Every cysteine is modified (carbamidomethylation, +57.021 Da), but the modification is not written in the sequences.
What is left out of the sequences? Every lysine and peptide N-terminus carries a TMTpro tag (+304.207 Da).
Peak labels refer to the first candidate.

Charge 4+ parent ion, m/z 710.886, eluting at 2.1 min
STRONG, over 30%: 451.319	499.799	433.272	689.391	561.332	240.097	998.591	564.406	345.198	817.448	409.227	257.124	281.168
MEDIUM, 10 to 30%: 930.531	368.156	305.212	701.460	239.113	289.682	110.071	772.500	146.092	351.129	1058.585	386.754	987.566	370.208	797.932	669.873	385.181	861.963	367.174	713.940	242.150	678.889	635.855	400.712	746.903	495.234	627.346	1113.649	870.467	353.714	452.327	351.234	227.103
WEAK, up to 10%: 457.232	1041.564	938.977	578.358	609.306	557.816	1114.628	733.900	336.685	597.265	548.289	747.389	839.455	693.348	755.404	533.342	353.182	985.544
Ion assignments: y1 = 451.319, y2 = 564.406, y3 = 701.460, y3^2 = 351.234, y4 = 772.500, y4^2 = 386.754, y6 = 998.591, y6^2 = 499.799, y8^2 = 635.855, b1 = 433.272, b2 = 561.332, b3 = 689.391, b4 = 817.448, b5 = 930.531, b6 = 1058.585, y8-NH3^2 = 627.346, y10-NH3^2 = 755.404, b6-NH3 = 1041.564, internal PE = 227.103, internal QL = 242.150, internal QQ = 257.124, internal QQL = 370.208, internal QQQ = 385.181, imm H = 110.071, tag ion = 305.212
Putative IDs:
* QQQQLQQQQQR(cit)DPEAHIK, fairly confident
PTMs: citrullination on R11
Molecular formula: C108[13C]14H200N34[15N]4O39
Calculated mass: 2839.5186 Da
Intensity explained: 59%
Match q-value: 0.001
From protein: Misshapen-like kinase 1 (MINK1, Q8N4C8)
Location: 371-388
Taxon: Homo sapiens
Precursor neutral mass: 2839.515 Da

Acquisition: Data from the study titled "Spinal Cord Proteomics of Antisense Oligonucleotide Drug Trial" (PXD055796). This sample is of Homo sapiens origin. Sample details: run type: fraction series; material: spinal cord tissue; extract: high-pH reversed-phase peptide fraction; fraction: 58. Protease used: trypsin. Mass spectrometer: Orbitrap Astral. Fragmentation method: HCD.